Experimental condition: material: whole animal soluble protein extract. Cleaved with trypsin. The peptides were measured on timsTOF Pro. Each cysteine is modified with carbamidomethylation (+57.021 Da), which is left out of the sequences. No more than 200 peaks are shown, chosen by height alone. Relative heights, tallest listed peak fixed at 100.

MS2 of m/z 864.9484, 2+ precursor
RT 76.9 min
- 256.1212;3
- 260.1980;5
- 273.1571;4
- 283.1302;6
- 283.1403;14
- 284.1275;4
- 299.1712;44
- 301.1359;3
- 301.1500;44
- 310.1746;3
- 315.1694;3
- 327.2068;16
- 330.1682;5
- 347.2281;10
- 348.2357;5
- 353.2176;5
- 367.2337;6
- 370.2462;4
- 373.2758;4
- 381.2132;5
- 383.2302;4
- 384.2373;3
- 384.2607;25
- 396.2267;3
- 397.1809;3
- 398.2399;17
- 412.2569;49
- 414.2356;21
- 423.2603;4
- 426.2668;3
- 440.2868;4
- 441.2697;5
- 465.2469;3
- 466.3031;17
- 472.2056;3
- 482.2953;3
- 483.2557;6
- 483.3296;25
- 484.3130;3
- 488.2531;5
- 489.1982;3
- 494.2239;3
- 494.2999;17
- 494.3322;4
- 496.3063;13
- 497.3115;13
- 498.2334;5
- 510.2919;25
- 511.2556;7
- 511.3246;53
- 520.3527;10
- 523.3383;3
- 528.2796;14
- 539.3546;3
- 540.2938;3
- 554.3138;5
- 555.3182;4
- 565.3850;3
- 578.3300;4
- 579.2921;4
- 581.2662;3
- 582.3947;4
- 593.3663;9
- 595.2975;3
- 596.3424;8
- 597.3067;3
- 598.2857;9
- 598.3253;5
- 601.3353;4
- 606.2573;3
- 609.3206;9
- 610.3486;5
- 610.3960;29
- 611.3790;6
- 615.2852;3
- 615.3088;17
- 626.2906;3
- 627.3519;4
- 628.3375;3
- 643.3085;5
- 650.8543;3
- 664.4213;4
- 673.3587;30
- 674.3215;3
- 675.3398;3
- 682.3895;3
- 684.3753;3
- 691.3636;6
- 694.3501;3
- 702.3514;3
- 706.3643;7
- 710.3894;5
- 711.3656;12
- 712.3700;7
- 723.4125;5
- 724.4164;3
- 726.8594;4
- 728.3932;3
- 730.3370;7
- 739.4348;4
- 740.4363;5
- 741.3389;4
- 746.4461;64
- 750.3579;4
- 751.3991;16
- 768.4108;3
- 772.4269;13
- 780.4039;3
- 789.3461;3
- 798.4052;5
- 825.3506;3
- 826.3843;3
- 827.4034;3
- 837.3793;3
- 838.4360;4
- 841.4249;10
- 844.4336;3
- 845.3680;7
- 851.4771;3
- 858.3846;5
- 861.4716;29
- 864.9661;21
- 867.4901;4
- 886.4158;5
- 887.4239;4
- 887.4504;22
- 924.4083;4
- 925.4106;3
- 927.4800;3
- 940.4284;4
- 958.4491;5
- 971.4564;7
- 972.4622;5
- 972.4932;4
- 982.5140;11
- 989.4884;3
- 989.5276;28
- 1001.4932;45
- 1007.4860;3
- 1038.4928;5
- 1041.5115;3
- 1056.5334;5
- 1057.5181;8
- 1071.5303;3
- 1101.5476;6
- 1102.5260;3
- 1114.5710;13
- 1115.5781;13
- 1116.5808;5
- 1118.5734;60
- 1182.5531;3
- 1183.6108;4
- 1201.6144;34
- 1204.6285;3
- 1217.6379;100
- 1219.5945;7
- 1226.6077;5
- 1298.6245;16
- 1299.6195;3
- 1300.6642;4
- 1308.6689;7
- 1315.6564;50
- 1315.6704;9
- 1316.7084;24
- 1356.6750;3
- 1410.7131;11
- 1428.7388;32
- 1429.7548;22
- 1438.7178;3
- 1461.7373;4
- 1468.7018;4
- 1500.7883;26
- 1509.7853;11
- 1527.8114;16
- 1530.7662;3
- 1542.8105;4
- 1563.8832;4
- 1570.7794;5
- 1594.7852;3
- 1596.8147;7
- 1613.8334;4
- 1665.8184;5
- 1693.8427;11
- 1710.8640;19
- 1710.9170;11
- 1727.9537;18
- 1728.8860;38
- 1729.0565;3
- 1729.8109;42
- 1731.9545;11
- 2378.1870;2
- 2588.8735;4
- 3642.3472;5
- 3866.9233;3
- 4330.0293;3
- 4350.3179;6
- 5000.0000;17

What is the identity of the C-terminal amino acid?
K, lysine.

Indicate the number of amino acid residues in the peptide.
Peptide length = 15 residues.

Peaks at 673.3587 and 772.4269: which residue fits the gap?
Observed 99.0682, residue mass 99.0684, matched to valine (V).

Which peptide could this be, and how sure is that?
NSVLNSLNDVYYSLK (99%)

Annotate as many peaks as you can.
260.1980 y2; 273.1571 a3; 283.1403 b3-H2O; 284.1275 b3-NH3; 301.1500 b3; 315.1694 internal LNS; 347.2281 y3; 396.2267 b4-H2O; 414.2356 b4; 510.2919 y4; 511.2556 b5-NH3; 528.2796 b5; 597.3067 b6-H2O; 598.2857 b6-NH3; 615.3088 b6; 673.3587 y5; 706.3643 y12-NH3++; 710.3894 b7-H2O; 711.3656 b7-NH3; 712.3700 b7-NH3 isotope; 728.3932 b7; 772.4269 y6; 887.4504 y7; 940.4284 b9-NH3; 1001.4932 y8; 1056.5334 b10; 1114.5710 y9; 1115.5781 y9 isotope; 1116.5808 y9 2nd isotope; 1183.6108 y10-H2O; 1201.6144 y10; 1219.5945 b11; 1298.6245 y11-NH3; 1299.6195 y11-NH3 isotope; 1315.6564 y11; 1410.7131 y12-H2O; 1428.7388 y12; 1509.7853 y13-H2O; 1527.8114 y13; 1596.8147 y14-H2O; 1728.8860 parent

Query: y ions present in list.
y2, y3, y4, y5, y6, y7, y8, y9, y10, y11, y12 and y13.